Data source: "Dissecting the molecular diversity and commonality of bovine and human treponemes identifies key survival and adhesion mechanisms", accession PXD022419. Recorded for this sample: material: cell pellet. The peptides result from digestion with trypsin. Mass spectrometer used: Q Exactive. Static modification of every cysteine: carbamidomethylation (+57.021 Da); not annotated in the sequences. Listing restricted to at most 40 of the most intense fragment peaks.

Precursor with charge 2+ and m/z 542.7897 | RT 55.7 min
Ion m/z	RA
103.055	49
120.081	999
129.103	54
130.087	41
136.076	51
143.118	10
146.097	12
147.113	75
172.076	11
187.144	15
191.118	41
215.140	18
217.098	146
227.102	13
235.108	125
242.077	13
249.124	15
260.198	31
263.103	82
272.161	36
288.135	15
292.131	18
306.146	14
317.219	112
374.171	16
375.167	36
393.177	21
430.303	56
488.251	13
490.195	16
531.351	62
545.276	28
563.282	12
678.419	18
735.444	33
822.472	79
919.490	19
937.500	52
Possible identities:
1. FDSGFTLGLK (prob. 99%)
Chemical formula: C51H77N11O15 | Mass error: +4.4 ppm | Share of listed intensity explained: 81% | Cleavages seen: 9 of 9 | Termini: one end was not made by the enzyme | Order not shown by the fragments: none
Fragment ions:
| m/z | ion |
|---|---|
| 120.081 | F immonium |
| 129.103 | y1-H2O |
| 130.087 | y1-NH3 |
| 147.113 | y1 |
| 187.144 | int TL-CO |
| 215.140 | int TL |
| 235.108 | a2 |
| 249.124 | int FT |
| 260.198 | y2 |
| 263.103 | b2 |
| 272.161 | int TLG |
| 288.135 | int GFT-H2O |
| 292.131 | int SGF |
| 306.146 | int GFT |
| 317.219 | y3 |
| 393.177 | int SGFT |
| 430.303 | y4 |
| 531.351 | y5 |
| 678.419 | y6 |
| 735.444 | y7 |
| 822.472 | y8 |
| 919.490 | y9-H2O |
| 937.500 | y9 |